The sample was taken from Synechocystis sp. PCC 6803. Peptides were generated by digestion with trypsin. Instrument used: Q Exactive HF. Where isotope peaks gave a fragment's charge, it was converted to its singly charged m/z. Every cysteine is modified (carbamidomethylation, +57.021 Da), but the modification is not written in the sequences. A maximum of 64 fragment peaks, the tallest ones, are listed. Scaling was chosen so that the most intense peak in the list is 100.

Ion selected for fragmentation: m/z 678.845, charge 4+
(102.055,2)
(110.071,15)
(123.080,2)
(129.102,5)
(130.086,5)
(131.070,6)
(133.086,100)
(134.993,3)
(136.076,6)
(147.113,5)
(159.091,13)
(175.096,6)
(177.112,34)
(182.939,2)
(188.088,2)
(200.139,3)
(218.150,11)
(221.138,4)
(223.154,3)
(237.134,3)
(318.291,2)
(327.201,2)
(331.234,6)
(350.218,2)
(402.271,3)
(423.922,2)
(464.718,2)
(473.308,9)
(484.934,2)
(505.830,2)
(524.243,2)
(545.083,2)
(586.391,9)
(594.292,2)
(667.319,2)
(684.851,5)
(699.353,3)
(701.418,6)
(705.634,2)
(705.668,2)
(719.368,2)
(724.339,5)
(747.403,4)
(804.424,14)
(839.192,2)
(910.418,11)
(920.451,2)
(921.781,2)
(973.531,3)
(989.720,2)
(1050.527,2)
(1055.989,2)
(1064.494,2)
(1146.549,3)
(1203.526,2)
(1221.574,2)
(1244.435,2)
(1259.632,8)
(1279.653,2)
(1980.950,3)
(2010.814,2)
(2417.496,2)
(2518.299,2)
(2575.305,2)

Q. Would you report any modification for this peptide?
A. No, none to report.

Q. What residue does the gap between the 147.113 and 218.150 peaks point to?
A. Delta = 71.037; match: alanine (A) (residue mass 71.037).

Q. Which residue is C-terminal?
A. Lysine, written K.

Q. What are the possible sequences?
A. RFEAYGWHVLHVEDGNTDLAAIAK
Match probability: 99%

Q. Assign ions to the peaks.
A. 147.113 is y1 | 218.150 is y2 | 331.234 is y3 | 402.271 is y4 | 473.308 is y5 | 586.391 is y6 | 701.418 is y7 | 973.531 is y10 | 667.319 is b5 | 724.339 is b6 | 910.418 is b7 | 524.243 is b8++ | 1146.549 is b9 | 1259.632 is b10 | 129.102 is y1-H2O | 130.086 is y1-NH3 | 200.139 is y2-H2O | 327.201 is int AAIA | 350.218 is int HVL | 102.055 is imm. E | 110.071 is imm. H | 136.076 is imm. Y | 159.091 is imm. W

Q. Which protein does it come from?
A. Transketolase (tktA, P73282), residues 210 to 233.